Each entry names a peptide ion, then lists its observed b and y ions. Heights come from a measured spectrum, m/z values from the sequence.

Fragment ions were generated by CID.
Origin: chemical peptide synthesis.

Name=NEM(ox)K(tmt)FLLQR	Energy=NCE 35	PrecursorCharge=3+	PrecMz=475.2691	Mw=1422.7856
(175.12,70) "y1"
(208.63,10) "y3++"
(244.09,130) "b2"
(303.18,200) "y2"
(338.71,10) "y5++"
(374.70,699) "b4++"
(391.13,70) "b3"
(416.26,869) "y3"
(448.23,669) "b5++"
(504.77,410) "b6++"
(517.34,430) "y6++"
(529.35,589) "y4"
(561.31,150) "b7++"
(590.86,999) "y7++"
(625.34,120) "b8++"
(655.38,30) "y8++"
(676.41,390) "y5"
//

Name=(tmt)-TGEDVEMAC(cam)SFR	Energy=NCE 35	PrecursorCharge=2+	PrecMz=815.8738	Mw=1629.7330
(331.22,75) "b1"
(388.24,30) "b2"
(409.22,30) "y3"
(517.28,194) "b3"
(569.25,45) "y4"
(632.31,999) "b4"
(640.29,134) "y5"
(650.77,15) "y11++"
(731.38,119) "b5"
(771.33,418) "y6"
(860.42,432) "b6"
(900.37,134) "y7"
(991.46,179) "b7"
(999.44,939) "y8"
(1062.50,194) "b8"
(1114.47,224) "y9"
(1222.53,104) "b9"
(1243.51,45) "y10"
(1300.53,209) "y11"
(1309.56,45) "b10"
(1456.63,89) "b11"
//

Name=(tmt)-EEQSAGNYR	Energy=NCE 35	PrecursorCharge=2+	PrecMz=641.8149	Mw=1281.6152
(255.13,13) "y4++"
(290.65,27) "y5++"
(334.16,13) "y6++"
(338.18,160) "y2"
(359.21,626) "b1"
(398.19,107) "y7++"
(452.23,80) "y3"
(462.71,40) "y8++"
(488.26,999) "b2"
(509.25,213) "y4"
(580.28,453) "y5"
(616.31,786) "b3"
(667.32,400) "y6"
(703.35,519) "b4"
(774.38,679) "b5"
(795.37,786) "y7"
(831.40,440) "b6"
(924.42,719) "y8"
(945.45,866) "b7"
(1108.51,533) "b8"
//

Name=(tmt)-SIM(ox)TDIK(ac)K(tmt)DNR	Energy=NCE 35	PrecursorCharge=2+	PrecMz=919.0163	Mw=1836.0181
(289.16,290) "y2"
(317.20,50) "b1"
(404.19,50) "y3"
(430.29,80) "b2"
(522.82,120) "y6++"
(577.32,40) "b3"
(580.34,50) "y7++"
(630.86,50) "y8++"
(678.37,40) "b4"
(704.38,40) "y9++"
(717.43,50) "b8++"
(760.92,80) "y10++"
(761.45,110) "y4"
(774.94,70) "b9++"
(793.40,529) "b5"
(831.96,160) "b10++"
(906.48,30) "b6"
(931.55,90) "y5"
(1044.64,999) "y6"
(1076.59,60) "b7"
(1159.66,90) "y7"
(1260.71,100) "y8"
(1407.75,50) "y9"
(1433.84,60) "b8"
(1520.83,20) "y10"
(1548.87,400) "b9"
(1662.91,100) "b10"
//

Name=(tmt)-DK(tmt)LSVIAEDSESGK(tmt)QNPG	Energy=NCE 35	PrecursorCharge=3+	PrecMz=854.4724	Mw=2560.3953
(345.20,69) "b1"
(451.79,103) "b4++"
(501.32,207) "b5++"
(557.87,379) "b6++"
(593.38,310) "b7++"
(657.91,310) "b8++"
(715.42,930) "b9++"
(724.35,34) "y12++"
(758.93,999) "b10++"
(772.45,69) "y5"
(815.54,34) "b3"
(823.46,517) "b11++"
(829.47,344) "y6"
(830.42,138) "y14++"
(866.97,172) "b12++"
(895.48,69) "b13++"
(916.50,276) "y7"
(1001.64,69) "b5"
(1045.55,69) "y8"
(1074.11,482) "b14++"
(1109.11,69) "y17++"
(1114.72,69) "b6"
(1132.58,172) "y9"
(1138.14,276) "b15++"
(1185.76,103) "b7"
(1195.16,448) "b16++"
(1247.61,69) "y10"
(1376.65,34) "y11"
(1429.83,69) "b9"
(1447.69,34) "y12"
//

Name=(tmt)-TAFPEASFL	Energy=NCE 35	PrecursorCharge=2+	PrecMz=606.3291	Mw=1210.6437
(279.17,210) "y2"
(366.20,53) "y3"
(549.32,999) "b3"
(663.33,263) "y6"
(775.42,105) "b5"
(846.46,210) "b6"
(933.49,526) "b7"
//

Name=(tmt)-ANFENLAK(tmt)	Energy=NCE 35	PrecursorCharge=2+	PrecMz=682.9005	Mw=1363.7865
(301.21,420) "b1"
(376.28,959) "y1"
(415.25,529) "b2"
(447.31,999) "y2"
(560.40,490) "y3"
(562.32,500) "b3"
(691.36,749) "b4"
(803.48,599) "y5"
(805.40,749) "b5"
(918.49,869) "b6"
(950.55,539) "y6"
(989.53,859) "b7"
(1064.59,859) "y7"
//

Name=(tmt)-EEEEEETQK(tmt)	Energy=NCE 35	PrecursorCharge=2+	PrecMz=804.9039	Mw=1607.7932
(359.21,509) "b1"
(376.28,579) "y1"
(432.24,120) "y5++"
(488.26,669) "b2"
(504.33,350) "y2"
(561.28,40) "y7++"
(605.38,999) "y3"
(617.30,729) "b3"
(734.42,729) "y4"
(746.34,809) "b4"
(863.47,769) "y5"
(875.38,689) "b5"
(992.51,759) "y6"
(1004.43,929) "b6"
(1105.47,370) "b7"
(1121.55,779) "y7"
(1233.53,460) "b8"
(1250.59,659) "y8"
//